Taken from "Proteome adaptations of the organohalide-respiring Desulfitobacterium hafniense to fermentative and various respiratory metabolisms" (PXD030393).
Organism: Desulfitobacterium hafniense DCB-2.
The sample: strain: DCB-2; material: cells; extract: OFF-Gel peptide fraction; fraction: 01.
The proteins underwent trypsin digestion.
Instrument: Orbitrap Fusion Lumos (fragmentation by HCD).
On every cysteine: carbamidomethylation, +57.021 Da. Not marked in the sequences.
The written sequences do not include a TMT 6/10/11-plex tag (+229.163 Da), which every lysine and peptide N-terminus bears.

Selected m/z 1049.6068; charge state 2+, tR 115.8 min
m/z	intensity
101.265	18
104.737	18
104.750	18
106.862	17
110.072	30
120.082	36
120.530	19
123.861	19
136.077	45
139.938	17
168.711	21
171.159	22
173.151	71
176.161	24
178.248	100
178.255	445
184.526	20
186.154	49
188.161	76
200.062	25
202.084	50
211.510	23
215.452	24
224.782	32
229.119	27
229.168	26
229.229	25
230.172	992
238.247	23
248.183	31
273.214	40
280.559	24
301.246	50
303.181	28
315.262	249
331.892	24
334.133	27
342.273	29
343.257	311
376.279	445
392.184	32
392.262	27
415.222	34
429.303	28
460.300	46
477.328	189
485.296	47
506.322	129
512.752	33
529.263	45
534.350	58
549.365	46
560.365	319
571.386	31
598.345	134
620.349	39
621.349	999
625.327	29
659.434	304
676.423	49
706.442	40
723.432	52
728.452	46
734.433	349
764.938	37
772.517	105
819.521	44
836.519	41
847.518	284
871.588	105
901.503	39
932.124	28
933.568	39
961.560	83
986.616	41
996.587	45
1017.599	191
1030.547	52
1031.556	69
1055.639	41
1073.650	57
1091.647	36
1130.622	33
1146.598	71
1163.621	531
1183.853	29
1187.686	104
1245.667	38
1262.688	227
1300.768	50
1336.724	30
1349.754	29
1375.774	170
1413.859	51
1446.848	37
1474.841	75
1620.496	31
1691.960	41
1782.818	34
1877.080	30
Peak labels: 136.077 -> Y immonium | 202.084 -> internal NS | 229.119 -> internal DL | 230.172 -> intact tag | 315.262 -> a1 | 343.257 -> b1 | 376.279 -> y1 | 392.184 -> internal YDL | 415.222 -> internal SDVI | 460.300 -> y2-NH3 | 477.328 -> y2 | 506.322 -> b2 | 560.365 -> y3-CH4SO | 621.349 -> b3 | 659.434 -> y4-CH4SO | 706.442 -> a4 | 723.432 -> y4 | 734.433 -> b4 | 772.517 -> y5-CH4SO | 819.521 -> a5 | 836.519 -> y5 | 847.518 -> b5 | 871.588 -> y6-CH4SO | 933.568 -> a6 | 961.560 -> b6 | 986.616 -> y7-CH4SO | 1017.599 -> prec-CH4SO++ | 1073.650 -> y8-CH4SO | 1146.598 -> b8-NH3 | 1163.621 -> b8 | 1187.686 -> y9-CH4SO | 1245.667 -> b9-NH3 | 1262.688 -> b9 | 1300.768 -> y10-CH4SO | 1375.774 -> b10 | 1413.859 -> y11-CH4SO | 1446.848 -> a11 | 1474.841 -> b11 | 1691.960 -> y13-CH4SO
Leading candidate: IYDLLNSDVIVM[Oxidation]TK
Confidence: 99%
Modifications: oxidation on M12
Calculated mass: 2097.1797 Da
Matched intensity: 73%
Backbone bonds with an ion: 12 of 13
From protein: Large ribosomal subunit protein uL4 (rplD, B8G1W7)
Neutral mass: 2097.199 Da
Peptide ends: one end was not made by the enzyme